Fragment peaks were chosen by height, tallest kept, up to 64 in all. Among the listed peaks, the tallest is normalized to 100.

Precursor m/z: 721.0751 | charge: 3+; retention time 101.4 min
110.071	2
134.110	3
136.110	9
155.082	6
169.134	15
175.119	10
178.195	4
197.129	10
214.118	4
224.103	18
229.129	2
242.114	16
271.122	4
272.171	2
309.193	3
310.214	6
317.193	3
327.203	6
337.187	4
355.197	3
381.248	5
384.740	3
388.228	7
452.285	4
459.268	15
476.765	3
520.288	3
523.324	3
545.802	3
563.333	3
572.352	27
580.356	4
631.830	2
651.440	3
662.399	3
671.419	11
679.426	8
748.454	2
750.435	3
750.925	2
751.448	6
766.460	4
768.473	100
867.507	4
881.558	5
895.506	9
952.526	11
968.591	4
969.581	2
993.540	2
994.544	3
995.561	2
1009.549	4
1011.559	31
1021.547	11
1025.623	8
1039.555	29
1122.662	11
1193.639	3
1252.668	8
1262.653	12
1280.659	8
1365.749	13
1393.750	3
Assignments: y1 = 175.12 | y3 = 317.19 | y4 = 388.23 | y5 = 459.27 | y6 = 572.35 | y7 = 671.42 | y8 = 768.47 | y8²⁺ = 384.74 | y9 = 881.56 | y10 = 968.59 | y12 = 1122.66 | b4 = 580.36 | b5 = 679.43 | b6 = 766.46 | b7 = 895.51 | b8 = 952.53 | b8²⁺ = 476.77 | b9 = 1039.56 | b11 = 1193.64 | b12 = 1280.66 | b13 = 1393.75 | y2-NH3 = 229.13 | y8-NH3 = 751.45 | b4-NH3 = 563.33 | b5-NH3 = 662.40 | b6-H2O = 748.45 | b9-H2O = 1021.55 | b12-H2O = 1262.65 | b12-H2O²⁺ = 631.83 | a1 = 136.11 | a7 = 867.51 | a9 = 1011.56 | a12 = 1252.67 | a13 = 1365.75 | internal PG = 155.08 | internal PV-CO = 169.13 | internal PV = 197.13 | internal AAA = 214.12 | internal GSP-H2O = 224.10 | internal GSP = 242.11 | internal LPV = 310.21 | internal LAAA = 327.20 | internal PGSL = 355.20 | internal PVLA = 381.25 | internal PVLAA = 452.29 | internal PVLAAA = 523.32
First choice: [Dimethyl:2H(4)]-MRLFVSEGSPGSLPVLAAAAR (confidence 90%)
Mods: a deuterated dimethyl label on the N-terminus; Elemental formula: C96H157[2H]4N27O27S; Theoretical neutral mass: 2160.2027 Da; Mass error: +0.4 ppm; Share of listed intensity explained: 89%; Backbone bonds with an ion: 15 of 20; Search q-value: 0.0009; Residues the ladder does not order: M1-F4, P10-G11

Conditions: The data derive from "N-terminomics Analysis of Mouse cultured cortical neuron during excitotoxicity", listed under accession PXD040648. Organism(s): Mus musculus. Sample conditions: strain: C57BL/6; material: primary cortical neurons (embryonic, 7 days in vitro); medium: neurobasal medium with B27; extract: N-terminal peptide enrichment (TAILS); fraction: fraction 1. Enzymatic digestion was performed using trypsin. The mass spectrometer used was LTQ Orbitrap, with HCD as the fragmentation method.